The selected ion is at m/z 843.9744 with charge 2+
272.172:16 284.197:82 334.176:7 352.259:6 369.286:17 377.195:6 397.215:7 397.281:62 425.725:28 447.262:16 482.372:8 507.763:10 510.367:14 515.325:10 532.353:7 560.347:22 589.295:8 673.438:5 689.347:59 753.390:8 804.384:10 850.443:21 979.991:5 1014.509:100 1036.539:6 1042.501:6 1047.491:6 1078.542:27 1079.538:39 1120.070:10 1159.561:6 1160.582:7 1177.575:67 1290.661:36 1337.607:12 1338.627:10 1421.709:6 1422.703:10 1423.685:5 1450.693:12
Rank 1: GLLIIYPLDPAADTSK
Match confidence: 90%
Modifications: none
Elemental formula: C78H127N17O24
Monoisotopic mass: 1685.9240 Da
Precursor error: +6.1 ppm
Share of listed intensity explained: 61%
Bond coverage: 6 of 15
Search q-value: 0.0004
Source protein: Putative endonuclease Z1 domain-containing protein (MXAN_3602, Q1D6D3)
Position in protein: 894-909
Species: Myxococcus xanthus
Annotated peaks: y7 at 689.347; y8 at 804.384; y10 at 1014.509; y10++ at 507.763; y11 at 1177.575; y11++ at 589.295; y12 at 1290.661; b3 at 284.197; b4 at 397.281; b5 at 510.367; b6 at 673.438; y11-H2O at 1159.561; a4 at 369.286; a5 at 482.372

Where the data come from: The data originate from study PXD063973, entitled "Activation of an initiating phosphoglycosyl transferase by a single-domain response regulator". organism=Myxococcus xanthus DK 1622. The sample: strain: DK1622 background; material: cells. The protease used was trypsin. Instrument used: Orbitrap Exploris 480. Fragmentation used: HCD.